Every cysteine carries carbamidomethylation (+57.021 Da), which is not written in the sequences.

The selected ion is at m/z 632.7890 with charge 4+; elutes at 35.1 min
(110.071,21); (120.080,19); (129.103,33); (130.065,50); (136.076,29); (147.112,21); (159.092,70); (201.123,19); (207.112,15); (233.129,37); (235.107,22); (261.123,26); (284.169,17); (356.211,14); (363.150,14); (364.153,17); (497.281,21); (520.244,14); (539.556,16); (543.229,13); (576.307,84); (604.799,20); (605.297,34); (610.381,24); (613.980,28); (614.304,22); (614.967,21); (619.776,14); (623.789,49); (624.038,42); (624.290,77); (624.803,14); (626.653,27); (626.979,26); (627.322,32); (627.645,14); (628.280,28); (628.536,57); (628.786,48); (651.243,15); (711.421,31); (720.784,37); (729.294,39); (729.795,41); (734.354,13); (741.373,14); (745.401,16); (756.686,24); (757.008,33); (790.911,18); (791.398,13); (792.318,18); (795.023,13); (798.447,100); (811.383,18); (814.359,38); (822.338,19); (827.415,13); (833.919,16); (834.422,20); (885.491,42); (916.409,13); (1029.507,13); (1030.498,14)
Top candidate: PYTCEECGKAFNWSSTLNVHK
Assignment confidence: 90%
Modified residues: only the fixed ones
Chemical formula: C110H162N30O35S2
Precursor error: +0.3 ppm
Share of listed intensity explained: 44%
Observed mass: 2527.127 Da
Order not shown by the fragments: P1-Y2, T3-E5, E6-N12, T16-L17, N18-V19
Fragment assignments: H immonium = 110.07, F immonium = 120.08, y1-18 = 129.10, Y immonium = 136.08, y1 = 147.11, W immonium = 159.09, a2 = 233.13, b2 = 261.12, y2 = 284.17, y6(2+) = 356.21, y4 = 497.28, precursor-18(4+) = 628.28, precursor-17(4+) = 628.54, precursor-17(4+) M+1 = 628.79, b5 = 651.24, y6 = 711.42, b12-17(2+) = 720.78, b12(2+) = 729.29, b12(2+) M+1 = 729.80, y19(3+) = 756.69, y7 = 798.45, b13(2+) = 822.34, y8 = 885.49

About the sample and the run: Experimental condition: run type: standard. The fragmentation method was HCD. Source: synthetic peptides.